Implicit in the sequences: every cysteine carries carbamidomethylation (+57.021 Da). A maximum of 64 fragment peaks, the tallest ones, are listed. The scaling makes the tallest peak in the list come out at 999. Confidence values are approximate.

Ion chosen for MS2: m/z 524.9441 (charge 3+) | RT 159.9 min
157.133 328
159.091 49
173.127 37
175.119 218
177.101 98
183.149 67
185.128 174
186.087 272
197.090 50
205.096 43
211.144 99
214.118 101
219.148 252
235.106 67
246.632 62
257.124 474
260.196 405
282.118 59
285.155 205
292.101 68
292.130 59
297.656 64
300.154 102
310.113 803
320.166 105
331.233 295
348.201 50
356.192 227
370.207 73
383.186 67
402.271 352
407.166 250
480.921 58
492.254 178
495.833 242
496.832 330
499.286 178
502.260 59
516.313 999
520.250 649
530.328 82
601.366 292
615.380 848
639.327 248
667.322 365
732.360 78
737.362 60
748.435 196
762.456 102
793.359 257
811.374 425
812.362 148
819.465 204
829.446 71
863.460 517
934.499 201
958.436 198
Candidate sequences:
1) DGHPLFSGFVNAALK	near certain
Mods: none | Chemical formula: C73H109N19O20 | Error: +0.5 ppm | Share of listed intensity explained: 73% | Bond coverage: 11 of 14 | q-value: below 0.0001 | Organism: Pseudomonas aeruginosa | Precursor neutral mass: 1571.810 Da | Residues the ladder does not order: D1-H3, L14-K15
Matched peaks:
ion	m/z
y2	260.196
y3	331.233
y4	402.271
y5	516.313
y6	615.380
y8	819.465
b3	310.113
b4	407.166
b5	520.250
b6	667.322
b8	811.374
b9	958.436
y5-NH3	499.286
b3-H2O	292.101
b8-H2O	793.359
a3	282.118
a5	492.254
a6	639.327
int. AL-CO	157.133
int. GF-CO	177.101
int. PL-CO	183.149
int. AL	185.128
int. NA	186.087
int. GF	205.096
int. PL	211.144
int. VN	214.118
int. FS	235.106
int. NAA	257.124
int. VNA	285.155
int. FSG	292.130
int. HPL	348.201
int. VNAA	356.192
int. NAAL	370.207

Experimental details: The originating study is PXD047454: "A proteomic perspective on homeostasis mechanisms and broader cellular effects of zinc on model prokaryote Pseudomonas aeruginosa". Sample origin: Pseudomonas aeruginosa PAO1. Recorded for this sample: material: cells; medium: M9 minimal medium; time: 16 h (mid-log phase). For digestion, trypsin was used. Acquired on Q Exactive.